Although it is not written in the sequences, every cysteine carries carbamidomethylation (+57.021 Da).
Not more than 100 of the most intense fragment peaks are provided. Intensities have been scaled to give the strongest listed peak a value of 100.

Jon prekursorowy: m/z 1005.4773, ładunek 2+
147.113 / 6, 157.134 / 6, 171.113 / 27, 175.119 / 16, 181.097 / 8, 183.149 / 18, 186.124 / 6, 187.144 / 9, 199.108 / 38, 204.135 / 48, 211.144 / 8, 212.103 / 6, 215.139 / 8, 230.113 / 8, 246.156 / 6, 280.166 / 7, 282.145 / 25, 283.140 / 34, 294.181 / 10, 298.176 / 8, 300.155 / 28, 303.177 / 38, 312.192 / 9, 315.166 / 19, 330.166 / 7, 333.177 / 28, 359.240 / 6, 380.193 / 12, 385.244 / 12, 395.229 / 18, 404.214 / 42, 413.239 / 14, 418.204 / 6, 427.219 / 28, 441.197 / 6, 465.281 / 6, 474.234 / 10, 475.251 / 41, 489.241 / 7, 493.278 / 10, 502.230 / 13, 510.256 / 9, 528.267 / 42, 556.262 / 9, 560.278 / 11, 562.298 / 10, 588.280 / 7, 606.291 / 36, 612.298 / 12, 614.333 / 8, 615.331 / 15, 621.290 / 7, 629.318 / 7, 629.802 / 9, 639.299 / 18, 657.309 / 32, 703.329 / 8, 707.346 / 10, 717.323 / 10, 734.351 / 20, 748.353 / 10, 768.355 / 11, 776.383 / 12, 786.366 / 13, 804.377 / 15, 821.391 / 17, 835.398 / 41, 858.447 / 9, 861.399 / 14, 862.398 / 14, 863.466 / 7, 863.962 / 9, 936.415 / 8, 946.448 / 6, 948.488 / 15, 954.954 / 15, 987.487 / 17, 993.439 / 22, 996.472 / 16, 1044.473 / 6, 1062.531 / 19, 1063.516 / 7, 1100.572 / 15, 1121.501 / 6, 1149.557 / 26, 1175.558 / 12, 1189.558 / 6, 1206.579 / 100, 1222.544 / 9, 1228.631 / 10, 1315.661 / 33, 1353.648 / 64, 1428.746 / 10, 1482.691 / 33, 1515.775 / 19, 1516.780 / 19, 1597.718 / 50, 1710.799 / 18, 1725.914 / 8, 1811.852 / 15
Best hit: TPTLDEFGSNLTQMAAEGK
Match probability: 99%
Modifications: none | Species: Synechocystis sp. | Neutral mass: 2008.940 Da
Fragment annotation:
ion	m/z
y1	147.113
y2	204.135
y3	333.177
y4	404.214
y5	475.251
y6	606.291
y7	734.351
y8	835.398
y9	948.488
y10	1062.531
y11	1149.557
y12	1206.579
y13	1353.648
y14	1482.691
y15	1597.718
y16	1710.799
y17	1811.852
y18^2	954.954
b2	199.108
b3	300.155
b4	413.239
b5	528.267
b6	657.309
b7	804.377
b8	861.399
b11	1175.558
y2-H2O	186.124
y3-H2O	315.166
y6-H2O	588.280
y7-NH3	717.323
y12-NH3	1189.558
y18-NH3^2	946.448
b2-H2O	181.097
b3-H2O	282.145
b4-H2O	395.229
b5-H2O	510.256
b6-H2O	639.299
b7-H2O	786.366
b10-H2O	1044.473
a2	171.113
a4	385.244
a6	629.318
a7	776.383
precursor-H2O^2	996.472
internal TL-CO	187.144
internal TQ-H2O	212.103
internal TL	215.139
internal TQ	230.113
internal PTL-H2O	294.181
internal PTL	312.192
internal TLD	330.166
internal PTLD	427.219
internal PTLDE	556.262
internal PTLDEF	703.329
b8 M+1	862.398

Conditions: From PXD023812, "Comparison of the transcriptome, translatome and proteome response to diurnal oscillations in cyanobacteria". This one is from Synechocystis sp. PCC 6803 substr. GT-I. Enzymatic digestion was performed using trypsin. How were the spectra acquired? On Q Exactive HF, using HCD.